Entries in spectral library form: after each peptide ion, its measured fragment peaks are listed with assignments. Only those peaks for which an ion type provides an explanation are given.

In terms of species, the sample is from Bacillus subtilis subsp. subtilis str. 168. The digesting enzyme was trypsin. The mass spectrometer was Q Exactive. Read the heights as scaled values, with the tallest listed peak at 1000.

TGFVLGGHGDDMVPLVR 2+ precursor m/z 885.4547
110.072(95) imm H
120.081(386) imm F
159.077(62) b2
175.119(229) y1
185.165(36) int VL-CO
213.161(41) int VL
288.135(23) b3-H2O
304.164(39) int GFV
306.145(718) b3
377.217(91) a4
405.214(156) b4
467.301(28) y4-NH3
484.325(344) y4
583.393(27) y5
598.306(23) y11++
683.355(226) y13++
714.432(144) y6
741.408(51) a8
769.403(27) b8
829.458(110) y7
1001.510(457) y9
1138.569(287) y10
1195.588(159) y11
1252.614(486) y12
1286.581(62) b13
1365.698(240) y13
1464.752(148) y14
1769.902(1000) p
Match confidence: confident